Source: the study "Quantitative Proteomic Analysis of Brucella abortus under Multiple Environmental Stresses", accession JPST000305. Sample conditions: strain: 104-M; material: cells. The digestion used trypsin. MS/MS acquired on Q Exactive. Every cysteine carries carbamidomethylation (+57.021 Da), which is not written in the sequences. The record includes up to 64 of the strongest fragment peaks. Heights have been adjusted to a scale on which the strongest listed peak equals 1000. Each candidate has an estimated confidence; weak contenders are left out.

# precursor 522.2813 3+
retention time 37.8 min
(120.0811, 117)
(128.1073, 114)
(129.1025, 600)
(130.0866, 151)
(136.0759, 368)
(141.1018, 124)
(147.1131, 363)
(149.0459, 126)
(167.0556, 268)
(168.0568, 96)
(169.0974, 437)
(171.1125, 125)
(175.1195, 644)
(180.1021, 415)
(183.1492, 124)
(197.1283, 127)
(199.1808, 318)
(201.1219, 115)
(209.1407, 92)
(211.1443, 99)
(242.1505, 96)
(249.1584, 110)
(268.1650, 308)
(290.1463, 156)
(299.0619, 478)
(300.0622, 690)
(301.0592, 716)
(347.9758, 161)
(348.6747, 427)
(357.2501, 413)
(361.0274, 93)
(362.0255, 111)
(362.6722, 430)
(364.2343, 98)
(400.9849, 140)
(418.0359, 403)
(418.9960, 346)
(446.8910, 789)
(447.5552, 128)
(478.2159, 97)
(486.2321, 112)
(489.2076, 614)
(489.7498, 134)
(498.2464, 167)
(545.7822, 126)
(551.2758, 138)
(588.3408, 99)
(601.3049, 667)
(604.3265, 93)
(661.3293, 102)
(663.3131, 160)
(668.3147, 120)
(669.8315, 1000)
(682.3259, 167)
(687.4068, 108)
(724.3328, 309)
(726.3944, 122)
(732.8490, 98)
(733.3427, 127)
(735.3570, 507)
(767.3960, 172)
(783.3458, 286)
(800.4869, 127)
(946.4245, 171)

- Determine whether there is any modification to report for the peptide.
  No, none.

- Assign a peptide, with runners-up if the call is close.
  LLHVRPGEPFEDR, probability 99%

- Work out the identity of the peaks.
  669.8315  y(11)(2+)
446.8910  y(11)(3+)
601.3049  y(10)(2+)
175.1195  y(1)
199.1808  a(2)
946.4245  y(8)
663.3131  y(5)
290.1463  y(2)
120.0811  imm. F
364.2343  b(3)